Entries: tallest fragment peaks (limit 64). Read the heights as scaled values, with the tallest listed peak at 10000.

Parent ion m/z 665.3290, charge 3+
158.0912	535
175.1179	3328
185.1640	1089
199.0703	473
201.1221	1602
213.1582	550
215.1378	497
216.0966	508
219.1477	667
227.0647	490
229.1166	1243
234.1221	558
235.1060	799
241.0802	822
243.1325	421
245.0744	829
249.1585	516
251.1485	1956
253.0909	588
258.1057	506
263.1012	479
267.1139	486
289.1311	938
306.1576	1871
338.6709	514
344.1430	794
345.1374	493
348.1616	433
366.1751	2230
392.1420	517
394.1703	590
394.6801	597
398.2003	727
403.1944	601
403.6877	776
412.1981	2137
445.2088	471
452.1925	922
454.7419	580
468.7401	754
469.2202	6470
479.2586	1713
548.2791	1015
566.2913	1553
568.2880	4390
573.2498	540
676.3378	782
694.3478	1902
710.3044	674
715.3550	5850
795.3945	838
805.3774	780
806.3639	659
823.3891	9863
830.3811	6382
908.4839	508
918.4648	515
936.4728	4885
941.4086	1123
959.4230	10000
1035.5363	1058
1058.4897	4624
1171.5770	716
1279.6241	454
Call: LHDLSQELVEDFVYMR
Certainty: almost certain, 99%
PTMs: none
Molecular formula: C89H136N22O28S
Calculated mass: 1992.9615 Da
Bonds covered: 14 of 15
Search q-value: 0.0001
Protein: GOLD domain-containing protein (TRIADDRAFT_6732, B3S6D8)
Observed mass: 1992.965 Da
Annotation:
959.42  y7+
823.39  b7+
469.22  y3+
830.38  y6+
715.36  y5+
936.47  b8+
1058.49  y8+
568.29  y4+
175.12  y1+
366.18  b3+
412.20  b7++
251.15  b2+
694.35  b6+
306.16  y2+
479.26  b4+
201.12  internal LS
566.29  b5+
229.12  internal DL
941.41  y7-H2O+
185.16  internal LV-CO
1035.54  b9+
548.28  b5-H2O+
289.13  y2-NH3+
452.19  y3-NH3+
795.39  a7+
245.07  internal ED
235.11  internal DF-CO
344.14  internal VED
676.34  b6-H2O+
805.38  b7-H2O+
403.69  b7-NH3++
468.74  b8++
1171.58  y9+
806.36  b7-NH3+
403.19  b7-H2O++
253.09  internal HD
213.16  internal LV
158.09  y1-NH3+
392.14  internal EDF
918.46  b8-H2O+
338.67  b6-H2O++
216.10  internal SQ
908.48  a8+
258.11  internal QE
215.14  internal EL-CO
345.14  internal SQE
227.06  internal ED-H2O
263.10  internal DF
348.16  b3-H2O+
243.13  internal EL

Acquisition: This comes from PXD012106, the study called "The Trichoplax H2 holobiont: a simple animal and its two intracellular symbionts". Species: Trichoplax sp. H2. Sample conditions: material: whole animals. Cleaved with trypsin. Fragmentation by HCD; spectra measured on Q Exactive.